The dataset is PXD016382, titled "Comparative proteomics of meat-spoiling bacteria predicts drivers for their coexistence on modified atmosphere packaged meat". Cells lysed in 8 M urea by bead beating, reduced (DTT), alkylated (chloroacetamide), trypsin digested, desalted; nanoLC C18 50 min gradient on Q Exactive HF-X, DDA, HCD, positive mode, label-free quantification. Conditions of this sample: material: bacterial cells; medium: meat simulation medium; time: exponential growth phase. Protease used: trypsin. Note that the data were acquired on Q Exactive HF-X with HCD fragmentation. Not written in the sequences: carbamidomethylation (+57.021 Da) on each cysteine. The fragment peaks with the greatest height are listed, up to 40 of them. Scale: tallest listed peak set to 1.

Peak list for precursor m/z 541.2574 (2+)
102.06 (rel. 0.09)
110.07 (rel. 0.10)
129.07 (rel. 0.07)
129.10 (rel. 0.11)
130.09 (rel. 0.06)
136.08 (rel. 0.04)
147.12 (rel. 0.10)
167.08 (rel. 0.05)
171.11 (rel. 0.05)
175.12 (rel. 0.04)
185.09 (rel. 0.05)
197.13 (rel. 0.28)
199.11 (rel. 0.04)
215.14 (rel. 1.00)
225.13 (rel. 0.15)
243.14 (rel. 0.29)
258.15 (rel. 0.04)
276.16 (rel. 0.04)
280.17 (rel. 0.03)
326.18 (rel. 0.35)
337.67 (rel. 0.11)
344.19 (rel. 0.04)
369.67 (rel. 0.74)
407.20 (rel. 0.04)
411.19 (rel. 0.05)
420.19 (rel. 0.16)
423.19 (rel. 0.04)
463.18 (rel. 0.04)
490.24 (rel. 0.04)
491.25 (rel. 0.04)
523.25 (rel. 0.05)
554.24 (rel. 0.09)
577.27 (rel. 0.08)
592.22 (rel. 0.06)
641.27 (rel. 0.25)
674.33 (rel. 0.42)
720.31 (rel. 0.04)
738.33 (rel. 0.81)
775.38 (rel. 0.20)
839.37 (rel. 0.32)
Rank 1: EITPSMM[Oxidation]EK [0.65]; alternatively EITPSM[Oxidation]MEK [0.35]
The doubt is over which residue is modified.
Measured neutral mass: 1080.500 Da
Marked peaks (top candidate): 102.06 -> a1+; 129.10 -> y1-H2O+; 130.09 -> y1-NH3+; 147.12 -> y1+; 167.08 -> int PS-H2O; 171.11 -> int TP-CO; 185.09 -> int PS; 199.11 -> int TP; 215.14 -> a2+; 225.13 -> b2-H2O+; 243.14 -> b2+; 258.15 -> y2-H2O+; 276.16 -> y2+; 326.18 -> b3-H2O+; 337.67 -> y6-CH4SO++; 344.19 -> b3+; 369.67 -> y6++; 411.19 -> y7-H2O++; 420.19 -> y7++; 423.19 -> y3+; 463.18 -> int PSMM[Oxidation]; 490.24 -> y4-CH4SO+; 554.24 -> y4+; 577.27 -> y5-CH4SO+; 592.22 -> int PSMM[Oxidation]E; 641.27 -> y5+; 674.33 -> y6-CH4SO+; 720.31 -> y6-H2O+; 738.33 -> y6+; 775.38 -> y7-CH4SO+; 839.37 -> y7+